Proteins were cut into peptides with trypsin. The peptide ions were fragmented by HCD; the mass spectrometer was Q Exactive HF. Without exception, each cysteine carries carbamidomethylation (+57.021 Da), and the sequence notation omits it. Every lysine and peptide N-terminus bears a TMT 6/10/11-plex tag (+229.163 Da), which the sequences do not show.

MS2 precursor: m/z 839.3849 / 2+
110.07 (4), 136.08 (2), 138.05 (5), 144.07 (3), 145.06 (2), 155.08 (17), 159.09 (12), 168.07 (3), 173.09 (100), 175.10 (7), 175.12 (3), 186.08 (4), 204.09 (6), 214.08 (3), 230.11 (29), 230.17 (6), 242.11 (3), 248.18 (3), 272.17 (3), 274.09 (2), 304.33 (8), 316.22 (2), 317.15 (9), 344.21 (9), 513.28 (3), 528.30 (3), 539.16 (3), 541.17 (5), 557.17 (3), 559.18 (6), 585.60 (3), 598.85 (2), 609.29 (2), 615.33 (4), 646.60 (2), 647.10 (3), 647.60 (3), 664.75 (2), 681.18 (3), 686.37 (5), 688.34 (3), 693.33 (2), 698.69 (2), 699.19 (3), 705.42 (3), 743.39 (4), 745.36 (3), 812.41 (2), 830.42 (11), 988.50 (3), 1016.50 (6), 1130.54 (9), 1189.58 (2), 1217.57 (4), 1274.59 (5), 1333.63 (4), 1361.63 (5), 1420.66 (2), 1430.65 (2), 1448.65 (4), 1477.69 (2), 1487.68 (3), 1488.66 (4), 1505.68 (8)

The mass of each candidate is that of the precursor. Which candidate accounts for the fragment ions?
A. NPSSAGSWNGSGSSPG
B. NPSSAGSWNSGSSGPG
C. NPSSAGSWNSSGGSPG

Option B. The matched b and y ions number 11 for A, 16 for B and 13 for C.

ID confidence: 0.99
Peaks accounted for: y2 +PG 173.09 | y3 +G 230.11 | y4 +S 317.15 | b1 +N 344.21 | b3 +PS 528.30 | b4 +S 615.33 | b5 +A 686.37 | b6 +G 743.39 | b7 +S 830.42 | b8 +W 1016.50 | b9 +N 1130.54 | b10 +S 1217.57 | b11 +G 1274.59 | b12 +S 1361.63 | b13 +S 1448.65 | b14 +G 1505.68 | y2-H2O 155.08 | b7-H2O 812.41 | b13-H2O 1430.65 | b14-H2O 1487.68 | b14-NH3 1488.66 | a1 316.22 | a8 988.50 | a10 1189.58 | a12 1333.63 | a13 1420.66 | a14 1477.69 | int. GS 145.06 | int. SGP 242.11 | imm(W) 159.09 | intact tag 230.17